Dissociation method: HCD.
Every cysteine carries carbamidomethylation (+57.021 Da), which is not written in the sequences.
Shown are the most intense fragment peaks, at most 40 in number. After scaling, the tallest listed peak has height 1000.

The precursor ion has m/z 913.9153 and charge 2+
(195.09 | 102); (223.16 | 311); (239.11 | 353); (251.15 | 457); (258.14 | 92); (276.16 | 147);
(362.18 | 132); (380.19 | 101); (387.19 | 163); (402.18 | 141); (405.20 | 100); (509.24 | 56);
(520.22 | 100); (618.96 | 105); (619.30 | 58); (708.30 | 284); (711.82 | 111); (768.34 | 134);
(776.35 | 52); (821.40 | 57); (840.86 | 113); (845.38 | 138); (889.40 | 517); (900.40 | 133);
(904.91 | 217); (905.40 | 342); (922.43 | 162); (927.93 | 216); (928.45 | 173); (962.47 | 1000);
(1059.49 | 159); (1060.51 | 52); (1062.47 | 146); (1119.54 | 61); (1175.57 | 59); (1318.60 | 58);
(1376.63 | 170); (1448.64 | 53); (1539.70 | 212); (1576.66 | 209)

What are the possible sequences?
HLEEMQHTISTDEEK
Conf.: 99%

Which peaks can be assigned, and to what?
223.16: a2; 239.11: internal HT; 251.15: b2; 258.14: y2-H2O; 276.16: y2; 362.18: b3-H2O; 380.19: b3; 387.19: y3-H2O; 405.20: y3; 509.24: b4; 520.22: y4; 708.30: y6; 711.82: b12++; 768.34: b6; 776.35: b13++; 821.40: y7; 840.86: b14++; 845.38: y14++; 904.91: precursor-H2O++; 905.40: b7; 922.43: y8; 1059.49: y9; 1119.54: b9; 1318.60: y11; 1576.66: y13

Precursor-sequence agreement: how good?
Referenced to the computed m/z of 913.9149, the error is +0.4 ppm.

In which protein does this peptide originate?
Rho guanine nucleotide exchange factor 1 (ARHGEF1, Q92888), residues 200 to 214.

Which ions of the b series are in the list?
b2, b3, b4, b6, b7, b9, b12, b13 and b14.

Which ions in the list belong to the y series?
y2, y3, y4, y6, y7, y8, y9, y11, y13 and y14.